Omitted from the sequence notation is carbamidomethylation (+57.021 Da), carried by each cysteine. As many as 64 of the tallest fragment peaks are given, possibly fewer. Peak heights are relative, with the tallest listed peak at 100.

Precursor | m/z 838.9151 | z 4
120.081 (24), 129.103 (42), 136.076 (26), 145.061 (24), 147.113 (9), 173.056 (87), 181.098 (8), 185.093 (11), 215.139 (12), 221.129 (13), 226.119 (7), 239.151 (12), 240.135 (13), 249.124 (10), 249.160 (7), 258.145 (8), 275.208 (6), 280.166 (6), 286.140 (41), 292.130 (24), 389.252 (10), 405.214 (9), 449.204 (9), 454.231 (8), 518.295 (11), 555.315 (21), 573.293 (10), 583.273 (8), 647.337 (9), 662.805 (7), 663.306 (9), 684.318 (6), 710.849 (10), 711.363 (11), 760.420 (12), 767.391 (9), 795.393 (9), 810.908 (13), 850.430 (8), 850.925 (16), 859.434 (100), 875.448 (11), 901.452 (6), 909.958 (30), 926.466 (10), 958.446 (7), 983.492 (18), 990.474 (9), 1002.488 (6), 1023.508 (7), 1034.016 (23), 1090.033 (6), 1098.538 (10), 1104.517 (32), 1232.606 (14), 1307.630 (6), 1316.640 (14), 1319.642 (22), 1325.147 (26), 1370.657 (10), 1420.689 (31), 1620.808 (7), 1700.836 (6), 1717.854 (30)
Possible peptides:
1. [+42.0106]-EIYQKPLNEETFTPSITSKNDDLEENKK: 0.99
PTMs: acetylation on the N-terminus
Molecular formula: C146H230N36O54
Calculated mass: 3351.6358 Da
Precursor mass error: -1.3 ppm
Intensity explained: 76%
Bond coverage: 22 of 27
Measured neutral mass: 3351.631 Da
Order taken from the database: E1-I2, Y3-Q4, P6-E9
Matched peaks: y15^2 859.434, y1-H2O 129.103, internal TPS 286.140, y9 1104.517, y12 1420.689, y16^2 909.958, y15 1717.854, Imm-Y 136.076, y23^2 1325.147, internal YQ 292.130, Imm-F 120.081, y18^2 1034.016, y11 1319.642, y17^2 983.492, y15-NH3^2 850.925, y10 1232.606, y23-NH3^2 1316.640, y14^2 810.908, internal TF-CO 221.129, internal IT 215.139, y6 760.420, y12^2 13C 711.363, y4 518.295, y7 875.448, internal PS 185.093, y15^3 573.293, y24^3 926.466, y12^2 710.849, y3 389.252, b11-NH3 1370.657, y19^2 1098.538, internal TF 249.124, internal IYQ 405.214, y13^2 767.391, y8 990.474, y1 147.113, y5 647.337, internal PLNEE 583.273, internal PLNE 454.231, y15-H2O^2 850.430, y26^3 1023.508, y14 1620.808, y2 275.208, y19-NH3^2 1090.033, internal PLNEET 684.318, y15-NH3 1700.836

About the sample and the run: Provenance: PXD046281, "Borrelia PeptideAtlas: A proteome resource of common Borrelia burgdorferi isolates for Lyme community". Organism(s): Borreliella burgdorferi. Experimental condition: run type: fraction series; strain: B31-5A4; extract: total proteome, high pH reversed-phase fractionation; fraction: fraction 11.